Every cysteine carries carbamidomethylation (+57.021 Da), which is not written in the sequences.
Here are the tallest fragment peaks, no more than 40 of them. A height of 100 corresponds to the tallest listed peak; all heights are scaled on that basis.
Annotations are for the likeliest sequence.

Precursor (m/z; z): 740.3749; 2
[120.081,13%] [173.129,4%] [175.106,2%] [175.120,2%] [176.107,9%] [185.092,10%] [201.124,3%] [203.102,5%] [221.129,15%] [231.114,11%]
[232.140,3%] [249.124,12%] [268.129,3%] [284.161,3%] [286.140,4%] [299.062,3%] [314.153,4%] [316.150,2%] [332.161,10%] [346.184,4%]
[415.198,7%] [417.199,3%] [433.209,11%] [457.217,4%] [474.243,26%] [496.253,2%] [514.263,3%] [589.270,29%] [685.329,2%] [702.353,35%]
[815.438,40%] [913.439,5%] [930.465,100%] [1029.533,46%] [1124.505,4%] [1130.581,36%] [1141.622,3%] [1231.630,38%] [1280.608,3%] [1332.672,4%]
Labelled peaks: y1 +R 175.120; y2 +G 232.140; y3 +N 346.184; y4 +Q 474.243; y5 +D 589.270; y6 +L 702.353; y7 +L 815.438; y8 +D 930.465; y9 +V 1029.533; y10 +T 1130.581; y11 +T 1231.630; y12 +T 1332.672; b2 +FT 249.124; y4-17 457.217; y6-17 685.329; y8-17 913.439; b2-18 231.114; b3-18 332.161; b4-18 433.209; a2 221.129; internal TV-28 173.129; internal TT-28 175.106; internal TT-18 185.092; internal TV 201.124; internal TT 203.102; internal TVD 316.150; internal TTVD 417.199; Imm-F 120.081
Possible peptides: {"FTTTVDLLDQNGR": "99%"}
Chemical formula: C63H102N18O23
Matched intensity: 91%
Bond coverage: 12 of 12
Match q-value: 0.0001
Protein's organism: Trichoplusia ni
Precursor neutral mass: 1478.735 Da
Stretches of unproven order: none

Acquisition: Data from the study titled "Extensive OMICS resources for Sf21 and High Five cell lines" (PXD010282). Organisms in this study: Spodoptera frugiperda and Trichoplusia ni. Protease used: trypsin. Multiply charged fragments may be listed at their singly charged m/z, since the data were charge-deconvoluted.